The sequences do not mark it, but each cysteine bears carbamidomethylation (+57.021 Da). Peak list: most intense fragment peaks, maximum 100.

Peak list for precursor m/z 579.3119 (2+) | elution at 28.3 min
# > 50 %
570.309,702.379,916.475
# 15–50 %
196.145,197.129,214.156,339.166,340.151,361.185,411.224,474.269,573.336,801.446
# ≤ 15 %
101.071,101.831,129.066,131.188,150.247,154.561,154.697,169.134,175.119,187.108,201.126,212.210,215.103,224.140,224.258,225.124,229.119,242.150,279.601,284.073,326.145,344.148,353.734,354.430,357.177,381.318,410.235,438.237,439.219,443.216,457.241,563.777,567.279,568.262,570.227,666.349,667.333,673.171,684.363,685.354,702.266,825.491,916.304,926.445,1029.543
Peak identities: 101.071 a1, 175.119 y1, 187.108 int(DV-CO), 214.156 a2, 215.103 int(DV), 224.140 b2-H2O, 225.124 b2-NH3, 229.119 int(ID), 242.150 b2, 339.166 b3-H2O, 340.151 b3-NH3, 344.148 int(DVE), 357.177 b3, 361.185 y3, 438.237 b4-H2O, 439.219 b4-NH3, 443.216 int(DVEV), 457.241 y4-NH3, 474.269 y4, 567.279 b5-H2O, 568.262 b5-NH3, 570.309 parent-H2O 2+, 573.336 y5, 666.349 b6-H2O, 667.333 b6-NH3, 684.363 b6, 685.354 y6-NH3, 702.379 y6, 801.446 y7, 916.475 y8
Peptide call: QIDVEVIGER
Chance of being right: 0.99
Could also be: none
Mods: none
Chemical formula: C49H84N14O18
Calculated monoisotopic mass: 1156.6088 Da
Mass error: +0.4 ppm
Matched intensity: 79%
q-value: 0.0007

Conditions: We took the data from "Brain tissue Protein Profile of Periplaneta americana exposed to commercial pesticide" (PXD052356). Sampled organism(s): Periplaneta americana. The sample: material: brain tissue; treatment: commercial pesticide (Laxman Rekha). Proteins were subjected to digestion with trypsin. The fragmentation method was HCD, and the measurements were made on Q Exactive.